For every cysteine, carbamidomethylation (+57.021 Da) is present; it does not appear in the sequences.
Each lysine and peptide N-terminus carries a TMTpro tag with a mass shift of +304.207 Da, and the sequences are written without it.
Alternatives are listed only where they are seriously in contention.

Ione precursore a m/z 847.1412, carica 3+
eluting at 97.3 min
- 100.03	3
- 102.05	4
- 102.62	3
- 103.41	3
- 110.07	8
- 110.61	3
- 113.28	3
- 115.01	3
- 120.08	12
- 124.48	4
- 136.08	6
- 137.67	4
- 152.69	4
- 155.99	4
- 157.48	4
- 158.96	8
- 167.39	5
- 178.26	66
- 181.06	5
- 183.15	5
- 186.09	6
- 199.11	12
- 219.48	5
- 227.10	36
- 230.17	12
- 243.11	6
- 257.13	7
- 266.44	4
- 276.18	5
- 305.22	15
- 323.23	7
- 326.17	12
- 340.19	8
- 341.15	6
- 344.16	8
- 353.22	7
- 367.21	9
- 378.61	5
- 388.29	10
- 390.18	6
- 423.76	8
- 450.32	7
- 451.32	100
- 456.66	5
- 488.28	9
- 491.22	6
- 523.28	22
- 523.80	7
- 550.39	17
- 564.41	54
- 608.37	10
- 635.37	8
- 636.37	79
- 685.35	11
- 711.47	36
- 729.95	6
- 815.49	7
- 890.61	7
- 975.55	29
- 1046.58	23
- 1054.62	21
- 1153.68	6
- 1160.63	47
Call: W(diox)LPLEANPEVTNQFLK [highly likely]
Modifications: dioxidation on W1; Molecular formula: C105[13C]14H185N23[15N]4O33; Monoisotopic mass: 2538.3979 Da; Error: +1.5 ppm; Bond coverage: 9 of 15; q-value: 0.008; Precursor neutral mass: 2538.402 Da; Stretches of unproven order: P3-E5, P8-V10, T11-Q13
Interpreted peaks:
- 102.05: immonium E
- 120.08: immonium F
- 186.09: internal-AN
- 199.11: internal-PE-CO
- 227.10: internal-PE
- 243.11: internal-NQ
- 305.22: cleaved tag
- 326.17: internal-PEV
- 340.19: internal-PLE
- 341.15: internal-NPE
- 344.16: internal-TNQ
- 390.18: internal-NQF
- 451.32: y1
- 491.22: internal-TNQF
- 523.28: b1
- 564.41: y2
- 608.37: a2
- 636.37: b2
- 711.47: y3
- 975.55: b5
- 1046.58: b6
- 1054.62: y6
- 1160.63: b7

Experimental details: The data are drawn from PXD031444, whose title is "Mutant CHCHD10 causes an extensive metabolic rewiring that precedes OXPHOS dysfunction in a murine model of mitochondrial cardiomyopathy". The sample under study is from Mus musculus. Sample details: material: heart. Cleaved with trypsin. Measured on Orbitrap Fusion Lumos (HCD).